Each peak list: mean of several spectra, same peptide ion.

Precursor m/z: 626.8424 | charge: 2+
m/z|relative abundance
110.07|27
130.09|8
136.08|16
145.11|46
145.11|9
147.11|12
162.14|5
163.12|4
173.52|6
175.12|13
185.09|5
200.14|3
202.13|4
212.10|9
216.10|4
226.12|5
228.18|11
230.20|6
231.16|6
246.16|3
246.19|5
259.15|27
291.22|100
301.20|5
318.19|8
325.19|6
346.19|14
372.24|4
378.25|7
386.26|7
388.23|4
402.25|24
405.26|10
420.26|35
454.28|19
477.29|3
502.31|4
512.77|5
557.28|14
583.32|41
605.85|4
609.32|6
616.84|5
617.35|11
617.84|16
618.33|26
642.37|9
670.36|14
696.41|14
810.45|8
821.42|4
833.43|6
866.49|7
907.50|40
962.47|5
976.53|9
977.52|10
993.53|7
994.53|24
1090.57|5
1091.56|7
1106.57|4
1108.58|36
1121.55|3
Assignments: y1 291.22; y2 420.26; y3 583.32; y4 696.41; y5 810.45; y6 907.50; y7 994.53; b1 259.15; b2 346.19; b4 557.28; b5 670.36; b6 833.43; b7 962.47; y2-H2O 402.25; y7-H2O 976.53; a1 231.16; a2 318.19; a5 642.37; p-H2O^2 617.84; p-NH3^2 618.33; internal-SP 185.09; internal-PN 212.10; internal-PNL 325.19; Imm-Y 136.08; cleaved tag 145.11; y7-H2O iso1 977.52
Interpretation: (itraq4)-NSPNLYEK(itraq4)
Conf.: 0.99
Next best: none found
Modified residues: an iTRAQ 4-plex tag on the N-terminus and an iTRAQ 4-plex tag on K8
Elemental formula: C50[13C]6H89N13[15N]2O17
Calculated monoisotopic mass: 1251.6703 Da
Matched intensity: 65%
Cleavages seen: 7 of 7

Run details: Sample organism: Plasmodium falciparum. Peptide fragmentation: HCD.